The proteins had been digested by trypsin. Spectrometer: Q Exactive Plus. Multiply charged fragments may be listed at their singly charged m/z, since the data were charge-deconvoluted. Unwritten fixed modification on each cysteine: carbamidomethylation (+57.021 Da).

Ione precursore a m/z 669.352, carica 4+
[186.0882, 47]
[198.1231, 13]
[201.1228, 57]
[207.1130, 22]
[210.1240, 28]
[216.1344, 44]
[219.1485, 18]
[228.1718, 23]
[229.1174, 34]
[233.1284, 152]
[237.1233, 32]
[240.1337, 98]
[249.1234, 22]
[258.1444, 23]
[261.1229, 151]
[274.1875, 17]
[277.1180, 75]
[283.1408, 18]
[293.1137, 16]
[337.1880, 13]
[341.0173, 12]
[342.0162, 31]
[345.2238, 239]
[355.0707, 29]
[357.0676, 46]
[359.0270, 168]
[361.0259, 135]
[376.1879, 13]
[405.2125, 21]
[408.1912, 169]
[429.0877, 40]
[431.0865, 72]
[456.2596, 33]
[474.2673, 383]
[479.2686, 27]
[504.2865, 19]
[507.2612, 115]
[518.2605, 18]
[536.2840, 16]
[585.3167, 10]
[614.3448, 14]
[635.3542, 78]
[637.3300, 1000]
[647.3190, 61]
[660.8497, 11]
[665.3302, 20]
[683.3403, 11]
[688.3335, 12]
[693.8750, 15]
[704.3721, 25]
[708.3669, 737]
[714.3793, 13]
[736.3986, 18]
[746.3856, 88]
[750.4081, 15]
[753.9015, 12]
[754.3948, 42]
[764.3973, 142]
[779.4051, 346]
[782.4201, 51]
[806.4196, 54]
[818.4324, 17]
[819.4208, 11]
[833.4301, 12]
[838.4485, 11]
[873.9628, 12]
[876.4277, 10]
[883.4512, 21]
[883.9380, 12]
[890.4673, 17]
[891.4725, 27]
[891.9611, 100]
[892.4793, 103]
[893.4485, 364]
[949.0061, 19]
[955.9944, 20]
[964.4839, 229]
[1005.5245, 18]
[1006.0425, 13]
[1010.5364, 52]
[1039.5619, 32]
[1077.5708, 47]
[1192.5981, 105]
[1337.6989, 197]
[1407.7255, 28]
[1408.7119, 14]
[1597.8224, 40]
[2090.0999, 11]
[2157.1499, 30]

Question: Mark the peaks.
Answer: y2 +VR = 274.1875 | y3 +A = 345.2238 | y4 +E = 474.2673 | y5 +Y = 637.3300 | y6 +A = 708.3669 | y7 +A = 779.4051 | y8 +N = 893.4485 | y9 +A = 964.4839 | y10 +L = 1077.5708 | y11 +D = 1192.5981 | y12^2 +K = 660.8497 | y13 +S = 1407.7255 | y13^2 = 704.3721 | y14^2 +V = 753.9015 | y16^2 +FE = 891.9611 | y17^2 +K = 955.9944 | y19 +FV = 2157.1499 | y21^3 +PY = 806.4196 | b2 +(ac)-SK = 258.1444 | b4 +PY = 518.2605 | b5 +F = 665.3302 | b6 +V = 764.3973 | b8 +KF = 1039.5619 | b13 = 1597.8224 | b15^2 +LA = 891.4725 | y4-18 = 456.2596 | y8-17 = 876.4277 | y16-17^2 = 883.4512 | b2-18 = 240.1337 | b3-18 = 337.1880 | b5-18 = 647.3190 | b6-18 = 746.3856 | b18-18^2 = 1010.5364 | a6 = 736.3986 | p^2 = 1337.6989 | internal AN = 186.0882 | internal SK-18 = 198.1231 | internal EV-28 = 201.1228 | internal SK = 216.1344 | internal VK = 228.1718 | internal EV = 229.1174 | internal PY-28 = 233.1284 | internal FE-28 = 249.1234 | internal PY = 261.1229 | internal FE = 277.1180 | internal YE = 293.1137 | internal FEV = 376.1879 | internal KFE = 405.2125 | internal PYF = 408.1912 | internal PYFV = 507.2612 | internal KPYF = 536.2840 | internal PYFVK = 635.3542 | internal PYFVKF = 782.4201

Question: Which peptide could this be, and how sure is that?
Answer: (ac)-SKPYFVKFEVSKDLANAAYEAVR - 99%

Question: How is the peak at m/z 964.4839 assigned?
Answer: The peak at m/z 964.4839 is y9: the last 9 residues (ANAAYEAVR), charge 1+.